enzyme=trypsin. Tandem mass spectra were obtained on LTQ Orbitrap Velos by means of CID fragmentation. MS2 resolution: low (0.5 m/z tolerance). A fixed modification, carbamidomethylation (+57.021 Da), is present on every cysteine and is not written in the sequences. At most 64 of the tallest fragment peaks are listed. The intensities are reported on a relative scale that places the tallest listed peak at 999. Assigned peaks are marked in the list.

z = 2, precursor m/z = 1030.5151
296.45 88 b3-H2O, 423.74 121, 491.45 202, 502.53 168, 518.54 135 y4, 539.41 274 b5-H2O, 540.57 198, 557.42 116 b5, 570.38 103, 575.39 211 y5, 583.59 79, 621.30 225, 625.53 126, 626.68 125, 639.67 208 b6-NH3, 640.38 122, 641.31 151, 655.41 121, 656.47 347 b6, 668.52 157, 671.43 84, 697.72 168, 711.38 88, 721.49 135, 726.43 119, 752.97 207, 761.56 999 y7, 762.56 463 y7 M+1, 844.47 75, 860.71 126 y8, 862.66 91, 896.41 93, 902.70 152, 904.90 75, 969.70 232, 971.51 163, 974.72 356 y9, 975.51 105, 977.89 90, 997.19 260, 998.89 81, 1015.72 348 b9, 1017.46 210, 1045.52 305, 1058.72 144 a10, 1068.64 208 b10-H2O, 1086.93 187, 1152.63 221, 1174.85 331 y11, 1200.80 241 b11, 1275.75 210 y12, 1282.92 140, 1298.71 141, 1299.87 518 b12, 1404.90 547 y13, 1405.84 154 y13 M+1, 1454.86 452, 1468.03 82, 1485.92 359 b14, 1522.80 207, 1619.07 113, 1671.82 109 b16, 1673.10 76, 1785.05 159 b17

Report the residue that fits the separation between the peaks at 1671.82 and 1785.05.
The spacing of 113.23 matches leucine or isoleucine (L/I), whose residue mass is 113.08.

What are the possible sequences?
1. VTLENVETEANVGEGEITR: 99%